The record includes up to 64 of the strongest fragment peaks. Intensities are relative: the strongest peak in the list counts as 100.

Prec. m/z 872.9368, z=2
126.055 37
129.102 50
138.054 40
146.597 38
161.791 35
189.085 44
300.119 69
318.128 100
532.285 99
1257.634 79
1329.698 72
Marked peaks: 532.285: y5; 1257.634: y11; 189.085: b2; 318.128: b3; 300.119: b3-H2O
Leading candidate: TSEVAEEKPIEGSVNR, probability 90%
Mods: none | Chemical formula: C72H121N21O29 | Share of listed intensity explained: 59% | Bond coverage: 4 of 15 | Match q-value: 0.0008 | Protein's organism: Glycine max | Residues whose order the peaks leave open: T1-S2, V4-A5, E6-E11, G12-R16

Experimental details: The sample under study is from Glycine max. Experimental condition: material: leaf; setting: growth chamber, vermiculite; time: 28 days after planting. Protease: trypsin. Measurements were performed with Q Exactive HF as the instrument.